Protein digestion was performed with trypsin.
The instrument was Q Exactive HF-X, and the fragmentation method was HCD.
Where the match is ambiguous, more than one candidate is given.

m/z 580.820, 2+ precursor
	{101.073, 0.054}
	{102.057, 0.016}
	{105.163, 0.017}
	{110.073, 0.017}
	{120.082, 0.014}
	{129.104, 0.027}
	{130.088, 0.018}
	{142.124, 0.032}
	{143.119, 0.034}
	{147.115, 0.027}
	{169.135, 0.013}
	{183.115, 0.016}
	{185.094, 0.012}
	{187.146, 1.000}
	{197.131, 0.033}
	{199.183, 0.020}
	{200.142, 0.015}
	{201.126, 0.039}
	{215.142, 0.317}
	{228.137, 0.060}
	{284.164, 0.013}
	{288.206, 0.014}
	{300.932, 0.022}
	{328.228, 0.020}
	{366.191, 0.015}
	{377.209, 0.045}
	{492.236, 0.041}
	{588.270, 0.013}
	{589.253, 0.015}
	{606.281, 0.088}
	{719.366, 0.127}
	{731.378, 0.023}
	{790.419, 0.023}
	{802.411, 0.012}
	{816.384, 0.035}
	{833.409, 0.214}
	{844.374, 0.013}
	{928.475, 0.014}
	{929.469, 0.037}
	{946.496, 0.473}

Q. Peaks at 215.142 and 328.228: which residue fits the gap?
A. The gap is 113.086, which matches leucine or isoleucine (L/I), residue mass 113.084.

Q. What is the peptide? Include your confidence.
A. TILNLNDTEK
Estimated probability: 0.99
Also possible: none in contention

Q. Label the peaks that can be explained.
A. 187.146 is a2, 946.496 is y8, 215.142 is b2, 833.409 is y7, 719.366 is y6, 606.281 is y5, 228.137 is internal LN, 377.209 is y3, 492.236 is y4, 929.469 is y8-NH3, 816.384 is y7-NH3, 197.131 is b2-H2O, 147.115 is y1, 129.104 is y1-H2O, 328.228 is b3, 130.088 is y1-NH3, 102.057 is immonium E, 200.142 is internal LN-CO, 589.253 is y5-NH3, 588.270 is y5-H2O

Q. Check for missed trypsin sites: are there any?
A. None were missed.

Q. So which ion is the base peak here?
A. The annotation at m/z 187.146 is a2, which stands for the first 2 residues (TI), charge 1+, minus CO.

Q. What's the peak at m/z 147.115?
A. It is y1 at m/z 147.115: the last residue (K), charge 1+.

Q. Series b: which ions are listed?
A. b2 and b3.